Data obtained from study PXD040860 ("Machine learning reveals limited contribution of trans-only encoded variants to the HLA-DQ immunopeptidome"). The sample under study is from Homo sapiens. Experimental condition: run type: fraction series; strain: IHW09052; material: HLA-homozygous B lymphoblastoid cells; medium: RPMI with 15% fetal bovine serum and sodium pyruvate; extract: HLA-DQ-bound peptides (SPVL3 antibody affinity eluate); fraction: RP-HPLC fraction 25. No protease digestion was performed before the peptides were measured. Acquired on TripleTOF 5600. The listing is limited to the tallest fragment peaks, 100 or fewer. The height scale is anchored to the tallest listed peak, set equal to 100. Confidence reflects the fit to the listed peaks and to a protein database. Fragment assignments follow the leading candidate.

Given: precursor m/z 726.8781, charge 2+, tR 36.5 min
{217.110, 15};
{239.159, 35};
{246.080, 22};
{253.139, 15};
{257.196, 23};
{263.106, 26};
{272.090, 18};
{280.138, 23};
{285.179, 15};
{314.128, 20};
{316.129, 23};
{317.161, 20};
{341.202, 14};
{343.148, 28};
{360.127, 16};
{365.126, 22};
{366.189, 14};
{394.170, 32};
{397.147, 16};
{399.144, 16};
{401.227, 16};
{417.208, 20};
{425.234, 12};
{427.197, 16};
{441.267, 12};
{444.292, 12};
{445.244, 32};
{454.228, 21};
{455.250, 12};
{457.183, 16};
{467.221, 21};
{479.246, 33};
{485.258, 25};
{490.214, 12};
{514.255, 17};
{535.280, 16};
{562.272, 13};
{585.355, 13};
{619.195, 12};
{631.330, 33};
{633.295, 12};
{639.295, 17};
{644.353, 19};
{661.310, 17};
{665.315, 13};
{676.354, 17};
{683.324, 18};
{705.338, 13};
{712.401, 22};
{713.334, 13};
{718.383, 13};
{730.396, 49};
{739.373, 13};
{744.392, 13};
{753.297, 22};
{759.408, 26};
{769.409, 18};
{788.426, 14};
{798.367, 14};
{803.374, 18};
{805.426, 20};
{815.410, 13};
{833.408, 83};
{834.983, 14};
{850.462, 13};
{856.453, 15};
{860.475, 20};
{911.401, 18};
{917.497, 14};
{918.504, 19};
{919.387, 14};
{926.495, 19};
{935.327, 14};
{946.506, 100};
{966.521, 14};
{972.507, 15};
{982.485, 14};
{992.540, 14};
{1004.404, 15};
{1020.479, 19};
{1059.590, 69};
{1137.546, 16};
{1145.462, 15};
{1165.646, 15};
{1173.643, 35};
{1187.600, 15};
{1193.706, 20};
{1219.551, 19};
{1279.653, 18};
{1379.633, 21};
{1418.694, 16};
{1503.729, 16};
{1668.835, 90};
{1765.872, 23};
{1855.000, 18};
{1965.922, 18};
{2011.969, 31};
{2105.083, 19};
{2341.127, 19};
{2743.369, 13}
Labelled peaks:
mz,ion
263.11,y2-NH3
280.14,y2
394.17,y3
417.21,b9++
445.24,b5
490.21,y4-NH3
514.26,b6-H2O
631.33,b7
644.35,b13++
712.40,b8-H2O
718.38,prec-NH3++
730.40,b8
805.43,a9
815.41,b9-H2O
833.41,b9
918.50,a10
946.51,b10
1059.59,b11
1173.64,b12
Ranking: {"KSGTASVVCLLNNF": "near certain"}
Precursor error: -1.8 ppm | Cleavages seen: 8 of 13 | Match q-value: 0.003 | Order not fixed by the main ion series: K1-A5, S6-V7